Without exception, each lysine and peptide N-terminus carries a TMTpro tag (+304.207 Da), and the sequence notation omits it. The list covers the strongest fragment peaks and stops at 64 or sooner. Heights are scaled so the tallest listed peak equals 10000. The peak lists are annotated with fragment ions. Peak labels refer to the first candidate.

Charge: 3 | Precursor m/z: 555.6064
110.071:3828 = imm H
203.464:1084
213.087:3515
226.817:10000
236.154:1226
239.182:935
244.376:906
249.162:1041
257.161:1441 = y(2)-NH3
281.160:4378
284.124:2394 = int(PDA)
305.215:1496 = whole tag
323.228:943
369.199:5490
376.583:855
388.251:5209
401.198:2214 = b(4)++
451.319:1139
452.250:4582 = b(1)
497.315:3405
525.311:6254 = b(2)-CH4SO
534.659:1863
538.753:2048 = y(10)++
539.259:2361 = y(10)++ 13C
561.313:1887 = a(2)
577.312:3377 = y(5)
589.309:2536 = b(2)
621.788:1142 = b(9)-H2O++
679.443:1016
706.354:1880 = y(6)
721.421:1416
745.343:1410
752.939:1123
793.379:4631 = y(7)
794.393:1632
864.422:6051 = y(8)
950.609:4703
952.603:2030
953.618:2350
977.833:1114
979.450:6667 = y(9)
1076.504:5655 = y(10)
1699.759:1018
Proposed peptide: M(+15.99)HPDASEATMVR 99%
Modifications: oxidation on M1
Theoretical neutral mass: 1663.7983 Da
Precursor error: -0.5 ppm
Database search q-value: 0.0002
Protein match: Lon protease 2 (lon2, Q6MGP8)
Protein positions: 286-297
Species: Bdellovibrio bacteriovorus

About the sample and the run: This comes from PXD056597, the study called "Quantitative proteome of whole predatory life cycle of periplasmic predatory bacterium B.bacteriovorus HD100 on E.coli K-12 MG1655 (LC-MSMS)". Derived from Bdellovibrio bacteriovorus HD100. Experimental condition: strain: HD100 and K-12 MG1655; material: cell pellet; genotype: wild type; medium: Ca/HEPES buffer. The proteins had been digested by trypsin. The mass spectrometer used for acquisition was Orbitrap Fusion Lumos.